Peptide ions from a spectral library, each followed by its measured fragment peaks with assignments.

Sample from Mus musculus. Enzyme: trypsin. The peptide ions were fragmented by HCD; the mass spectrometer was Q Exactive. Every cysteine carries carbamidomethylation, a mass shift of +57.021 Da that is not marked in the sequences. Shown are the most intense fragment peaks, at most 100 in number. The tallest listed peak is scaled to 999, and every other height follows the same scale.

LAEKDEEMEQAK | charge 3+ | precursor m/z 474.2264
mz[101.071]=175 Q immonium
mz[102.055]=124 E immonium
mz[104.053]=61 M immonium
mz[104.107]=35
mz[106.026]=32
mz[110.071]=66
mz[116.090]=28
mz[120.081]=35
mz[120.973]=39
mz[124.818]=33
mz[129.102]=999 y1-H2O
mz[130.086]=231 y1-NH3
mz[136.076]=46
mz[138.091]=36
mz[147.113]=347 y1
mz[155.081]=45
mz[156.102]=44
mz[157.133]=306 a2
mz[169.580]=35
mz[173.092]=116
mz[175.119]=182
mz[183.113]=568
mz[185.092]=58
mz[185.128]=133 b2
mz[195.113]=41
mz[197.299]=33
mz[200.139]=48 y2-H2O
mz[201.087]=66
mz[201.123]=377 y2-NH3
mz[205.168]=245
mz[205.181]=350
mz[211.107]=114
mz[212.140]=40
mz[217.081]=36
mz[218.149]=161 y2
mz[228.134]=35
mz[229.117]=43
mz[230.076]=41
mz[237.135]=33
mz[240.097]=47
mz[240.134]=239
mz[257.619]=30
mz[259.184]=28
mz[260.197]=265
mz[284.158]=30
mz[302.889]=74
mz[317.403]=34
mz[328.198]=62 y3-H2O
mz[329.181]=149 y3-NH3
mz[331.124]=45
mz[339.167]=53
mz[346.208]=98 y3
mz[355.160]=89 int(EKD-H2O)
mz[373.170]=52 int(EKD)
mz[374.119]=72 int(DEE)
mz[375.222]=40
mz[426.194]=42
mz[427.771]=74
mz[440.212]=43
mz[441.172]=65
mz[444.209]=78 int(AEKD)
mz[457.240]=76 y4-H2O
mz[466.192]=47
mz[489.268]=80
mz[540.746]=41
mz[545.743]=70 y9-NH3^2+
mz[554.254]=233 y9^2+
mz[566.311]=38
mz[573.250]=43
mz[590.314]=226
mz[600.764]=47
mz[606.293]=195 y5
mz[609.768]=61 y10-H2O^2+
mz[618.773]=94 y10^2+
mz[634.205]=43
mz[654.293]=177 y11^2+
mz[700.362]=75
mz[701.345]=172
mz[702.289]=45
mz[717.323]=49 y6-H2O
mz[718.377]=133
mz[735.334]=112 y6
mz[833.418]=96
mz[846.369]=39 y7-H2O
mz[864.374]=108 y7
mz[961.396]=56 y8-H2O
mz[979.402]=397 y8
mz[1107.500]=56 y9
mz[1137.635]=38
Probability correct: 0.99